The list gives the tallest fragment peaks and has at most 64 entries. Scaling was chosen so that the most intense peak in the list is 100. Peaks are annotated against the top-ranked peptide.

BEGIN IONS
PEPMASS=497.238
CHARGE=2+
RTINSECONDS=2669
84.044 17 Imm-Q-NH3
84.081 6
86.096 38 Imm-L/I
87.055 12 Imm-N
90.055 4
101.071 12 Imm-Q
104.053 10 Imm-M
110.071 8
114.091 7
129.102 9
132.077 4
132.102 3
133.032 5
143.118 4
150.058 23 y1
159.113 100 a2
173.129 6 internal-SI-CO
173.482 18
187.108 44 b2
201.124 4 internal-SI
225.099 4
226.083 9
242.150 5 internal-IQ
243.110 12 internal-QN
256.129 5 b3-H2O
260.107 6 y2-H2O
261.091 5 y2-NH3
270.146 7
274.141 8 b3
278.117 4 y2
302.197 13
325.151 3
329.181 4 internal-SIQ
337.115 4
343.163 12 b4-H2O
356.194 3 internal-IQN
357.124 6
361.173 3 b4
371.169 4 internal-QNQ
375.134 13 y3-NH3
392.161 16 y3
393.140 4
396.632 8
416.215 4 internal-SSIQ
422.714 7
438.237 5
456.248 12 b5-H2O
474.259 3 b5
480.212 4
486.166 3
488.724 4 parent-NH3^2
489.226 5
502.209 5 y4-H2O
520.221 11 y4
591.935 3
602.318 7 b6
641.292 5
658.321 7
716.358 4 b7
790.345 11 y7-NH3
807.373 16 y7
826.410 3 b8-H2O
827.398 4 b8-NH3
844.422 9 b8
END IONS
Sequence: SVSSIQNQM - 0.99
Mods: none; Elemental formula: C39H68N12O16S; Backbone bonds with an ion: 7 of 8; Source protein: CDC42 small effector protein 2 (CDC42SE2, Q9NRR3); Taxon: Homo sapiens; Measured neutral mass: 992.461 Da; Order not shown by the fragments: S1-V2

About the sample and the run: The sample was sourced from Homo sapiens. The sample: run type: fraction series; strain: SK-N-MC expressing HLA-A*02:01; material: cells; health: Ewing sarcoma; treatment: interferon gamma; dose: 100 IU/mL; time: 24 h; extract: HLA class I peptides (bb7.2 immunoprecipitation); fraction: 2. Digestion: none; peptides measured without protease treatment. Fragmentation: HCD; instrument: Orbitrap Fusion.